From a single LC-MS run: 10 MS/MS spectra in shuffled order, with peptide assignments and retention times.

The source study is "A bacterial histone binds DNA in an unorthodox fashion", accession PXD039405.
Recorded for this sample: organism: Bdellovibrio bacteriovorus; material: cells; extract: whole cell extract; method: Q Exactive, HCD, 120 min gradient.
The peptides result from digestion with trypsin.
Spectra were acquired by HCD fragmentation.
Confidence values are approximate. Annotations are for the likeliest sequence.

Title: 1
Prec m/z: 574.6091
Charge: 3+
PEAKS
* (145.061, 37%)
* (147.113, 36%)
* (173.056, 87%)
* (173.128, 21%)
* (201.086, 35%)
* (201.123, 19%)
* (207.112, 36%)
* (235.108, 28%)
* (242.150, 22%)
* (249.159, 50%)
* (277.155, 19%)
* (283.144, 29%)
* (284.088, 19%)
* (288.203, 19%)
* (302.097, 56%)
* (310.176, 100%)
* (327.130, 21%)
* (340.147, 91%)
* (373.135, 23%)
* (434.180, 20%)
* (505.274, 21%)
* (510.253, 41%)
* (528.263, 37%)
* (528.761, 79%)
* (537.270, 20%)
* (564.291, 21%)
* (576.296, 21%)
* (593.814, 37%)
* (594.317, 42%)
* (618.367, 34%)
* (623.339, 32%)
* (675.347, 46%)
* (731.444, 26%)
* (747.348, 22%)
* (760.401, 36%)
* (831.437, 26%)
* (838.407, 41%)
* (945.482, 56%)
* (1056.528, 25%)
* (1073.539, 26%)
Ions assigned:
147.113: y(1)+
310.176: y(2)+
510.253: y(4)+
623.339: y(5)+
760.401: y(6)+
831.437: y(7)+
945.482: y(8)+
1073.539: y(9)+
537.270: y(9)++
593.814: y(10)++
675.347: y(11)++
173.056: b(2)+
302.097: b(3)+
373.135: b(4)+
528.263: y(9)-H2O++
528.761: y(9)-NH3++
284.088: b(3)-H2O+
145.061: a(2)+
201.086: int(EA)
207.112: int(AY-CO)
235.108: int(AY)
242.150: int(LQ)
249.159: int(YL-CO)
277.155: int(YL)
594.317: y(10)++ isotope
Best match: GDEAYLQNAHIAEYK
How sure: 0.99
Recorded at 78.4 min

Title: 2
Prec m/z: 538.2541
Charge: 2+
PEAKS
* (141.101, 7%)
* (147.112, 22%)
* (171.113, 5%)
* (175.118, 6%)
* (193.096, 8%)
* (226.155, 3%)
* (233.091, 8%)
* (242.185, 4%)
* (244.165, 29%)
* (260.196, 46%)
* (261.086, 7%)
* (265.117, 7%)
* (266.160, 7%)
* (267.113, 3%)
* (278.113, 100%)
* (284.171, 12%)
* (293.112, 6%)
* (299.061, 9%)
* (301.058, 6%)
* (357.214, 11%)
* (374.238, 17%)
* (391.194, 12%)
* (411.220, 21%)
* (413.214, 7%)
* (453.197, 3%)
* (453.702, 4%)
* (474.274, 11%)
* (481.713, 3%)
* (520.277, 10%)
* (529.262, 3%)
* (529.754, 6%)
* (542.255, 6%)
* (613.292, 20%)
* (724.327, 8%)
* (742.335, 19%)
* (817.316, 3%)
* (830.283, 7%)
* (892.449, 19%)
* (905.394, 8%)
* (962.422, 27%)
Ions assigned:
147.112: y(1)+
284.171: y(2)+
413.214: y(3)+
542.255: y(4)+
613.292: y(5)+
742.335: y(6)+
905.394: y(7)+
962.422: y(8)+
481.713: y(8)++
171.113: b(2)+
266.160: y(2)-H2O+
724.327: y(6)-H2O+
Best match: LGYEAEEHK
How sure: 0.99
Recorded at 38.9 min

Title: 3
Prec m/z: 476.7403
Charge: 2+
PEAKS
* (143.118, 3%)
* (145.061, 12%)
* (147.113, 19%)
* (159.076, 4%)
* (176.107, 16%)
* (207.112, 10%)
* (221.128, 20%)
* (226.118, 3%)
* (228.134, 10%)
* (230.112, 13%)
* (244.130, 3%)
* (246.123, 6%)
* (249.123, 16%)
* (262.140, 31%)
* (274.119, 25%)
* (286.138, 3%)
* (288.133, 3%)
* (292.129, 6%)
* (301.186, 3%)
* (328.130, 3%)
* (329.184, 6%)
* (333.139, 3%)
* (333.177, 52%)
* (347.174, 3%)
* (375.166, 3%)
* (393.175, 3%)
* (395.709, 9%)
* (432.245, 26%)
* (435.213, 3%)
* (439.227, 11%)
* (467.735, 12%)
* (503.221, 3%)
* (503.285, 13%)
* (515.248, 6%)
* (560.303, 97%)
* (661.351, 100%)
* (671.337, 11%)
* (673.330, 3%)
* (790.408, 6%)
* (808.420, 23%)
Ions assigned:
147.113: y(1)+
262.140: y(2)+
333.177: y(3)+
432.245: y(4)+
503.285: y(5)+
560.303: y(6)+
661.351: y(7)+
808.420: y(8)+
145.061: b(2)+
292.129: b(3)+
393.175: b(4)+
244.130: y(2)-H2O+
790.408: y(8)-H2O+
395.709: y(8)-H2O++
439.227: y(9)-H2O++
274.119: b(3)-H2O+
375.166: b(4)-H2O+
503.221: b(6)-H2O+
673.330: b(8)-H2O+
467.735: precursor-H2O++
159.076: int(TG)
221.128: int(FT-CO)
228.134: int(GAV)
230.112: int(TGA)
249.123: int(FT)
286.138: int(VAD)
329.184: int(TGAV)
Best match: GSFTGAVADK
How sure: 0.99
Recorded at 51.2 min

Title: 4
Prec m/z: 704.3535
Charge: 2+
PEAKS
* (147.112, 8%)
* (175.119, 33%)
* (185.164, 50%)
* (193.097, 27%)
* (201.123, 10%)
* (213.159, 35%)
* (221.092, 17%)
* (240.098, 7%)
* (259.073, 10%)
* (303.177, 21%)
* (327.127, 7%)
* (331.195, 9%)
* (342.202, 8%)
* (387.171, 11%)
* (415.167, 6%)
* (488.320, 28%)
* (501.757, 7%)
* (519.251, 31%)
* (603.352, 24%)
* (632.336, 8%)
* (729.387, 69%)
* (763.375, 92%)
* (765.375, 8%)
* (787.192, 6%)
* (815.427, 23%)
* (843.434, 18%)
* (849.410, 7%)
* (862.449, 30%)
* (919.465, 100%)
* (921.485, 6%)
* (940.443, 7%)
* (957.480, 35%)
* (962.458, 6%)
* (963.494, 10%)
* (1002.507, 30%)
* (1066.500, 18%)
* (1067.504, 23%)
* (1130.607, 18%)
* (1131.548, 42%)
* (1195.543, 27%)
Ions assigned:
175.119: y(1)+
488.320: y(4)+
763.375: y(6)+
862.449: y(7)+
919.465: y(8)+
1066.500: y(9)+
1195.543: y(10)+
213.159: b(2)+
342.202: b(3)+
1002.507: y(9)-CH4SO+
1131.548: y(10)-CH4SO+
185.164: a(2)+
201.123: int(SI)
1067.504: y(9)+ isotope
Best match: VLEM[+15.9949]GVC[+57.0215]DSILR
How sure: 0.99
Probably mixed in: GYTDDTGSQMVNNPLSEQR (3+, m/z 704.65): b(2)+ 221.092, y(2)+ 303.177, y(4)+ 519.251, y(5)+ 632.336, y(6)+ 729.387, y(7)+ 843.434, y(8)+ 957.480
Recorded at 94.0 min

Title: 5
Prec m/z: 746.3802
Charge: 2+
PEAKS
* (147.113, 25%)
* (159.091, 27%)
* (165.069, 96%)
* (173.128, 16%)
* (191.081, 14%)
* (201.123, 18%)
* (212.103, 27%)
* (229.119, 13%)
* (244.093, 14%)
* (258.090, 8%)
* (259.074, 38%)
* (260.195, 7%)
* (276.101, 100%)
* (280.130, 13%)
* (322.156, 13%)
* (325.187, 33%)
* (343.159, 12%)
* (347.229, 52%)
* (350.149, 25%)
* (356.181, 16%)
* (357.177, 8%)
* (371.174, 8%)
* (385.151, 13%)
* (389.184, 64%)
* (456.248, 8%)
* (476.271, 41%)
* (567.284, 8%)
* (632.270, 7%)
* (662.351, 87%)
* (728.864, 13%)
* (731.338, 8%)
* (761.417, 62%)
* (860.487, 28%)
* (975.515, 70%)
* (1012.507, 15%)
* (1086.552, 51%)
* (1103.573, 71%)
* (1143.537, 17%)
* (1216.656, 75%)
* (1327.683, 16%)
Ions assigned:
147.113: y(1)+
260.195: y(2)+
347.229: y(3)+
476.271: y(4)+
662.351: y(5)+
761.417: y(6)+
860.487: y(7)+
975.515: y(8)+
1103.573: y(9)+
1216.656: y(10)+
276.101: b(2)+
389.184: b(3)+
632.270: b(5)+
731.338: b(6)+
1086.552: y(9)-NH3+
1327.683: y(11)-NH3+
212.103: b(2)-CH4SO+
258.090: b(2)-H2O+
259.074: b(2)-NH3+
325.187: b(3)-CH4SO+
371.174: b(3)-H2O+
173.128: int(SL-CO)
201.123: int(SL)
244.093: int(QD)
343.159: int(QDV)
357.177: int(LQD)
456.248: int(LQDV)
159.091: immonium W
Best match: M[+15.9949]QLQDVVWESLK
How sure: 0.99
Recorded at 123.2 min

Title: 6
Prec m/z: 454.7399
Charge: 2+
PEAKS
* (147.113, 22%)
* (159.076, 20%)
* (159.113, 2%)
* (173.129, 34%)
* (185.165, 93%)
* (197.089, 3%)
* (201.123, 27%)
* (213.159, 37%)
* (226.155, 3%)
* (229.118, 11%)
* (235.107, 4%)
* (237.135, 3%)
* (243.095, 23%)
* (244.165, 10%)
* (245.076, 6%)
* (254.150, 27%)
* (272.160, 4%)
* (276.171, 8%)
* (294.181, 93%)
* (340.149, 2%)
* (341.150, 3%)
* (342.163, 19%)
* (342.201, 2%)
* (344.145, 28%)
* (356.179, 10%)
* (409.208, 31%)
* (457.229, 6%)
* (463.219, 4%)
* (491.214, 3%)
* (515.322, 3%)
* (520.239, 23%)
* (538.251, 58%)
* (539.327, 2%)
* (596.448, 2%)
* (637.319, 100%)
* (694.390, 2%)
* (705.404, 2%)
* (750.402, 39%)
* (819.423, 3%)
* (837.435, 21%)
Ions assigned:
147.113: y(1)+
294.181: y(2)+
409.208: y(3)+
538.251: y(4)+
637.319: y(5)+
750.402: y(6)+
837.435: y(7)+
159.076: b(2)+
272.160: b(3)+
276.171: y(2)-H2O+
520.239: y(4)-H2O+
819.423: y(7)-H2O+
254.150: b(3)-H2O+
244.165: a(3)+
173.129: int(SL-CO)
185.165: int(LV-CO)
201.123: int(SL)
213.159: int(LV)
229.118: int(VE)
245.076: int(ED)
342.201: int(LVE)
344.145: int(VED)
457.229: int(LVED)
491.214: int(VEDF)
Best match: ASLVEDFK
How sure: 0.99
Recorded at 79.7 min

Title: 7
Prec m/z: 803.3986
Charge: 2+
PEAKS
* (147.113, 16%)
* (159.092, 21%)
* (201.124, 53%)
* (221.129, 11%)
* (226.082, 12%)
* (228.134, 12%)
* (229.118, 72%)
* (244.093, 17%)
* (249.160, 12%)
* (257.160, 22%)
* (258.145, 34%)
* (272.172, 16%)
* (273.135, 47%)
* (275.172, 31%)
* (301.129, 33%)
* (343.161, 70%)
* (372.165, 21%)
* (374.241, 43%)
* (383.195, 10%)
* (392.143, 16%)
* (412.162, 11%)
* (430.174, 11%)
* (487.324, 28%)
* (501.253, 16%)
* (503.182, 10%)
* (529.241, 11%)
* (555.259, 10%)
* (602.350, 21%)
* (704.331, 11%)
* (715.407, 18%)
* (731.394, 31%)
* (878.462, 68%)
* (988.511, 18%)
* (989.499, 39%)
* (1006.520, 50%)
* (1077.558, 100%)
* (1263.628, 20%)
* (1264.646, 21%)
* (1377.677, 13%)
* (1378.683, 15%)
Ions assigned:
147.113: y(1)+
275.172: y(2)+
374.241: y(3)+
487.324: y(4)+
602.350: y(5)+
731.394: y(6)+
878.462: y(7)+
1006.520: y(8)+
1077.558: y(9)+
1263.628: y(10)+
1377.677: y(11)+
229.118: b(2)+
343.161: b(3)+
529.241: b(4)+
257.160: y(2)-H2O+
258.145: y(2)-NH3+
988.511: y(8)-H2O+
989.499: y(8)-NH3+
201.124: a(2)+
226.082: int(EN-H2O)
228.134: int(VQ)
244.093: int(EN)
273.135: int(NW-CO)
301.129: int(NW)
372.165: int(NWA)
392.143: int(FED)
412.162: int(ENW-H2O)
430.174: int(ENW)
159.092: immonium W
1378.683: y(11)+ isotope
Best match: VENWAQFEDIVQK
How sure: 0.99
Recorded at 121.9 min

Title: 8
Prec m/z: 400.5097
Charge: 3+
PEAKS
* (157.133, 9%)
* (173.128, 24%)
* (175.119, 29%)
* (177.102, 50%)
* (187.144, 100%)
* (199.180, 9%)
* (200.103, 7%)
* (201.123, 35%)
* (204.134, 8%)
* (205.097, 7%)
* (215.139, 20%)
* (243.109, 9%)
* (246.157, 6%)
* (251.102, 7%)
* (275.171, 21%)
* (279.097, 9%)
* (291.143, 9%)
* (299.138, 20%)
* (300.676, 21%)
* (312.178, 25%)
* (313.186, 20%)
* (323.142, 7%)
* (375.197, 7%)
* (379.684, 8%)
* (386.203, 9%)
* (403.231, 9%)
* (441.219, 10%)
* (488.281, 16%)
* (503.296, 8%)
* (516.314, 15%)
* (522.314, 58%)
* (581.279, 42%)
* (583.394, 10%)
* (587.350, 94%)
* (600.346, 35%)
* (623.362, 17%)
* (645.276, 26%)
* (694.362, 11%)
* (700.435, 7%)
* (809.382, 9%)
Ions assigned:
175.119: y(1)+
312.178: y(2)+
441.219: y(3)+
645.276: y(5)+
323.142: y(5)++
379.684: y(6)++
581.279: y(5)-CH4SO+
291.143: y(5)-CH4SO++
694.362: y(6)-CH4SO+
299.138: a(2)+
Best match: YYDLGM[+15.9949]EHR
How sure: 0.99
Probably mixed in: GAAIIEAR (2+, m/z 400.74): b(3)+ 200.103, y(2)+ 246.157, b(4)+ 313.186, y(3)+ 375.197, y(4)+ 488.281
Recorded at 51.2 min

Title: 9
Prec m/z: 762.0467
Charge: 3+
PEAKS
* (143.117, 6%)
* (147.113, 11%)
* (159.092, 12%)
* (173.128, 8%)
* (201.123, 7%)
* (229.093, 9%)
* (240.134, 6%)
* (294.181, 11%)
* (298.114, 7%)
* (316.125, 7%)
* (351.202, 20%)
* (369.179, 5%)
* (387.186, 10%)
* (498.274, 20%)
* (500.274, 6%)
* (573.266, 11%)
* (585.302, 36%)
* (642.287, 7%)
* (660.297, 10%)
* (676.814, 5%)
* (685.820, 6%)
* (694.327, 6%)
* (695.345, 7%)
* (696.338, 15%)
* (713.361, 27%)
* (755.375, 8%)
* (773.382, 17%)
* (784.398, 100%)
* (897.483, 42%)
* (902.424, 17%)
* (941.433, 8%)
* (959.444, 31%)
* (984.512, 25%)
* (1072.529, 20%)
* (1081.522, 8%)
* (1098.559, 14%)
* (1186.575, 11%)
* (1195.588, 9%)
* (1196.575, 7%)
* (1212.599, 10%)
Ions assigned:
147.113: y(1)+
294.181: y(2)+
351.202: y(3)+
498.274: y(4)+
585.302: y(5)+
713.361: y(6)+
784.398: y(7)+
897.483: y(8)+
984.512: y(9)+
1098.559: y(10)+
1212.599: y(11)+
387.186: b(3)+
573.266: b(4)+
660.297: b(5)+
773.382: b(6)+
902.424: b(7)+
959.444: b(8)+
1072.529: b(9)+
1186.575: b(10)+
694.327: b(12)++
695.345: y(6)-H2O+
696.338: y(6)-NH3+
1081.522: y(10)-NH3+
240.134: b(2)-H2O+
369.179: b(3)-H2O+
642.287: b(5)-H2O+
755.375: b(6)-H2O+
941.433: b(8)-H2O+
685.820: b(12)-NH3++
173.128: int(SL-CO)
201.123: int(SL)
229.093: int(NN)
298.114: int(NNS-H2O)
316.125: int(NNS)
159.092: immonium W
Best match: KEEWSLEGLNNSLAQSFGFK
How sure: 0.99
Recorded at 130.3 min

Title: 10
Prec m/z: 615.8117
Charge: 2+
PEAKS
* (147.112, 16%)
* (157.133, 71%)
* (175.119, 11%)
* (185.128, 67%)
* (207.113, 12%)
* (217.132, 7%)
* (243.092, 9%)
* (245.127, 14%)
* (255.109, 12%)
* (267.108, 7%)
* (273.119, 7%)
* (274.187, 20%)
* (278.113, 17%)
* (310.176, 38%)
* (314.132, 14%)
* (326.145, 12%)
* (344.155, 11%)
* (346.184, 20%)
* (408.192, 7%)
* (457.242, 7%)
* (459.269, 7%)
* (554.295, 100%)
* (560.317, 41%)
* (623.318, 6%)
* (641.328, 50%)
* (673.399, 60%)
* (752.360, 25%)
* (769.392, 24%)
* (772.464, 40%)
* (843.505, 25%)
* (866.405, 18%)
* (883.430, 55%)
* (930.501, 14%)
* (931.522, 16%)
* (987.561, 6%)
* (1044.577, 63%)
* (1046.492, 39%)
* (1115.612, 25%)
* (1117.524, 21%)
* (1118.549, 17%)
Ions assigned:
147.112: y(1)+
310.176: y(2)+
457.242: y(3)+
554.295: y(4)+
641.328: y(5)+
769.392: y(6)+
883.430: y(7)+
1046.492: y(8)+
1117.524: y(9)+
185.128: b(2)+
623.318: y(5)-H2O+
752.360: y(6)-NH3+
866.405: y(7)-NH3+
157.133: a(2)+
217.132: int(PF-CO)
245.127: int(PF)
278.113: int(YN)
408.192: int(PFY)
Best match: LAYNQSPFYK
How sure: 0.99
Recorded at 83.6 min